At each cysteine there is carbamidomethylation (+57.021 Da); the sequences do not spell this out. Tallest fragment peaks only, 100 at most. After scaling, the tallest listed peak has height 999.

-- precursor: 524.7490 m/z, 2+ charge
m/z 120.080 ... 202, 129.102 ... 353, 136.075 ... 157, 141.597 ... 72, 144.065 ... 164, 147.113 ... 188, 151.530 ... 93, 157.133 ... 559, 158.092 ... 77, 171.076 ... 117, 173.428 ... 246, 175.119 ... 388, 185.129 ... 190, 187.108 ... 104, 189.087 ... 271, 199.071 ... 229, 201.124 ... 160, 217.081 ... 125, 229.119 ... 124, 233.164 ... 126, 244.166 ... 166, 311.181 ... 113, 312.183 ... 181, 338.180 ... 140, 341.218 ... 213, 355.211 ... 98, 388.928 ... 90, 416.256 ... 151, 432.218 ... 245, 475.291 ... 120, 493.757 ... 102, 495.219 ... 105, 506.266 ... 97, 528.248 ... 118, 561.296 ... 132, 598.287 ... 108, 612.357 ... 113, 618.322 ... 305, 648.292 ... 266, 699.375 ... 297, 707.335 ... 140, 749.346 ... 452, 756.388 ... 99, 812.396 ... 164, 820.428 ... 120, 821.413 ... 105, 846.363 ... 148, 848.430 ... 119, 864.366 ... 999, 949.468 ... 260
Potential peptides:
#1 ALDTSEQER - confident
Theoretical neutral mass: 1047.4833 Da; Share of listed intensity explained: 34%; Bonds covered: 5 of 8; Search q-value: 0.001; Protein match: E3 ubiquitin-protein ligase RFWD3 (RFWD3, Q6PCD5); Position in protein: 349-357; Taxon: Homo sapiens; Observed mass: 1047.483 Da; Order taken from the database: A1-L2, S5-E6, Q7-E8
Fragment assignments:
| m/z | ion |
|---|---|
| 175.119 | y1 |
| 432.218 | y3 |
| 648.292 | y5 |
| 749.346 | y6 |
| 864.366 | y7 |
| 185.129 | b2 |
| 158.092 | y1-NH3 |
| 846.363 | y7-H2O |
| 157.133 | a2 |

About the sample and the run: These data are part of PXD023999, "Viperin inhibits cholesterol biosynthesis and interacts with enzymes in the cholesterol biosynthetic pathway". Taxon: Homo sapiens. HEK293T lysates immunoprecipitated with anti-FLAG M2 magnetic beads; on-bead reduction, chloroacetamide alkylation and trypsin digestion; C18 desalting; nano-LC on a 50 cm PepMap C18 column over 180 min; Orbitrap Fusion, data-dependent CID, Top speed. Recorded for this sample: strain: HEK293T; material: cells; genotype: 3x-FLAG-viperin overexpression; treatment: anti-FLAG pull-down; extract: anti-FLAG immunoprecipitation. Protease: trypsin. Fragmentation by HCD; spectra measured on Orbitrap Fusion.